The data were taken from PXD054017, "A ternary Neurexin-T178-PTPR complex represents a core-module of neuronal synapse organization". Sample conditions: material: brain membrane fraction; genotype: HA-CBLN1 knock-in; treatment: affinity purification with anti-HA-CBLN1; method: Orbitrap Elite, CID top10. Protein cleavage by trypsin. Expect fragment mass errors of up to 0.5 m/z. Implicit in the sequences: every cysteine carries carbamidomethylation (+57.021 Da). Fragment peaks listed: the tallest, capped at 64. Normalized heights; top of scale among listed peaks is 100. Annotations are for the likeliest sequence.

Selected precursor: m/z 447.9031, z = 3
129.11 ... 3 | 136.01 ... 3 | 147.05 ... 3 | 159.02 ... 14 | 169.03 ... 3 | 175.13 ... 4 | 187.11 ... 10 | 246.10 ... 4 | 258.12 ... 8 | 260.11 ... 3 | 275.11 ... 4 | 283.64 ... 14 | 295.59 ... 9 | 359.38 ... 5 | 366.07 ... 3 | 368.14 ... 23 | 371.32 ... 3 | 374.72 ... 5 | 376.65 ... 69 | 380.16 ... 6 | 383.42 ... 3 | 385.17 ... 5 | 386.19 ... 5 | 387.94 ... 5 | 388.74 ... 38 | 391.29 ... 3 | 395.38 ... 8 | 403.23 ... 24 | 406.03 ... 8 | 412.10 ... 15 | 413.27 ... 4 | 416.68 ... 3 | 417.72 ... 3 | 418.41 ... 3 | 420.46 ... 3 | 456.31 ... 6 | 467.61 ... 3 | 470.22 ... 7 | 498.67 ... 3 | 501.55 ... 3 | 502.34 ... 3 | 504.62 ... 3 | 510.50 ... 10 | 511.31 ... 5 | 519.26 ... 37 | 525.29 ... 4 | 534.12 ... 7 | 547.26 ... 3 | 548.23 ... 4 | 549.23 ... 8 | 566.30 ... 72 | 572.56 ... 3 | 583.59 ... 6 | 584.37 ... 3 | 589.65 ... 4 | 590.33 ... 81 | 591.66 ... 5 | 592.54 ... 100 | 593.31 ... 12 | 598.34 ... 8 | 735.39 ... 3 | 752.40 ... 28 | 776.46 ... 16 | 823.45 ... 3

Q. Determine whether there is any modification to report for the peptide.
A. None to report.

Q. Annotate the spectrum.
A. 136.01 is Y immonium, 147.05 is y1+, 159.02 is W immonium, 258.12 is y2-NH3+, 275.11 is y2+, 283.64 is y4++, 295.59 is b5++, 376.65 is y5++, 388.74 is b6++, 403.23 is y3+, 412.10 is y6++, 470.22 is b7++, 519.26 is b4+, 549.23 is y4-NH3+, 566.30 is y4+, 590.33 is b5+, 598.34 is b9++, 752.40 is y5+, 776.46 is b6+, 823.45 is y6+

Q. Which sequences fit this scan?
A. KNYLAWYQQK [very high]

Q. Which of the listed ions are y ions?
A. y1, y2, y3, y4, y5 and y6.

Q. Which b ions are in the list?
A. b4, b5, b6, b7 and b9.

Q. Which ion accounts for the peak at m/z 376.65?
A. The annotation at m/z 376.65 is y5++, which stands for the last 5 residues (WYQQK), charge 2+.